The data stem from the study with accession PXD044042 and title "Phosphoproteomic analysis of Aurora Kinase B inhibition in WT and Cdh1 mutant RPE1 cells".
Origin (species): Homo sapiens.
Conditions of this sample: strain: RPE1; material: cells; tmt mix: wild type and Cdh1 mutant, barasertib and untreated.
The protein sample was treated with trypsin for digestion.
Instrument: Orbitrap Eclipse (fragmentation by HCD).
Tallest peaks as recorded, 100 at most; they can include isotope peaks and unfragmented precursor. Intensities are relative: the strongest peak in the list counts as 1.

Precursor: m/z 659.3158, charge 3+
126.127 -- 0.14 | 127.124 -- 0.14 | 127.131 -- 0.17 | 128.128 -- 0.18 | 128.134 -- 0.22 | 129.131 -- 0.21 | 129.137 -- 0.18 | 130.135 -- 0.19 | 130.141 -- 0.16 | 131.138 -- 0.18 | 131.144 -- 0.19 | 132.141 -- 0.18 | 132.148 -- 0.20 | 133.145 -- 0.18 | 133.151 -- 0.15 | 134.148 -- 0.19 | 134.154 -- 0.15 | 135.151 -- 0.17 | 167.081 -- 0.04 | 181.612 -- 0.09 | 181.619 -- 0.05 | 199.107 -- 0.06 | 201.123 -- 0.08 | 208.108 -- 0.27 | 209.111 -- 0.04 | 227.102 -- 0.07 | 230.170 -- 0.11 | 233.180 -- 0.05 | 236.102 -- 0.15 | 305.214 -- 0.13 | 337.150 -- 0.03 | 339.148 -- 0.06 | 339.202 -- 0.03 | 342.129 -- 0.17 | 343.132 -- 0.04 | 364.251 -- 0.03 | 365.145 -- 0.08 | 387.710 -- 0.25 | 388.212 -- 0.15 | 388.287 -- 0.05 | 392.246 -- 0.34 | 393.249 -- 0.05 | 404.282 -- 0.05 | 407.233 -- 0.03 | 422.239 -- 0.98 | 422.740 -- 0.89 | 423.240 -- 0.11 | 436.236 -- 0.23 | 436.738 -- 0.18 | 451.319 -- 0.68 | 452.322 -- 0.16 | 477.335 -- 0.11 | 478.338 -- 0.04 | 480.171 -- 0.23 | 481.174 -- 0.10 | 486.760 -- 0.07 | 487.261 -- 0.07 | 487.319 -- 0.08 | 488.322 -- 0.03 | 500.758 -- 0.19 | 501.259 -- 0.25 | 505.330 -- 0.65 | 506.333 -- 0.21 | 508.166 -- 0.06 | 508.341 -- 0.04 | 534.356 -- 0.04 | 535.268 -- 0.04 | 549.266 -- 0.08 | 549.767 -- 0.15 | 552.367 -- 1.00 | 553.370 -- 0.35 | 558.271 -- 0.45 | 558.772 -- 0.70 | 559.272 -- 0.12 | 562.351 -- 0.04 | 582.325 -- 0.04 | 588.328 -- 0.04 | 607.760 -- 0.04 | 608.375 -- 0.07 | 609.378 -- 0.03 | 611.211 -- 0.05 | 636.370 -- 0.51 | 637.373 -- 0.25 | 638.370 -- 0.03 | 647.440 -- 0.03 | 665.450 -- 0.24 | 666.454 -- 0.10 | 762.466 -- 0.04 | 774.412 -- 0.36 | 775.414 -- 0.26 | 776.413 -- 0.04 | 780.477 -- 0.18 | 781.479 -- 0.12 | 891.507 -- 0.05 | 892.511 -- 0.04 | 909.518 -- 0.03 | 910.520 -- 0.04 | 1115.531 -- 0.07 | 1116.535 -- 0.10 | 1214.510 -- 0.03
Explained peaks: y1+ +K[TMTpro] (451.32), y2+ +T (552.37), y3+ +L (665.45), y4+ +D (780.48), y5+ +E (909.52), b1+ +[TMTpro]-S (392.25), b2+ +L (505.33), b3+ +M (636.37), y2-H2O+ (534.36), y3-H2O+ (647.44), y4-H2O+ (762.47), y5-H2O+ (891.51), b2-H2O+ (487.32), a1+ (364.25), a2+ (477.34), a3+ (608.38), PED internal (342.13), intact tag (305.21), reporter ion (126.13), reporter ion (127.12), reporter ion (127.13), reporter ion (128.13), reporter ion (128.13), reporter ion (129.13), reporter ion (129.14), reporter ion (130.14), reporter ion (130.14), reporter ion (131.14), reporter ion (131.14), reporter ion (132.14), reporter ion (132.15), reporter ion (133.15), reporter ion (133.15), reporter ion (134.15), reporter ion (134.15), reporter ion (135.15), PED internal M+1 (343.13), b1+ M+1 (393.25), y1+ M+1 (452.32), a2+ M+1 (478.34), b2-H2O+ M+1 (488.32), b2+ M+1 (506.33), y2+ M+1 (553.37), a3+ M+1 (609.38), b3+ M+1 (637.37), y3+ M+1 (666.45), y4+ M+1 (781.48), y5-H2O+ M+1 (892.51)
Top hit: [TMTpro]-SLMS[Phospho]S[Phospho]PEDLTK[TMTpro], probability 99%
Mods: a TMTpro tag on the N-terminus, phosphorylation on S4, phosphorylation on S5 and a TMTpro tag on K11; Calculated mass: 1974.9272 Da; Mass error: -0.8 ppm; Intensity explained: 53%; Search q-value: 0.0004; Protein: Microtubule-associated protein 1B (MAP1B, P46821); Position in protein: 828-838; Protein's organism: Homo sapiens; Neutral mass: 1974.926 Da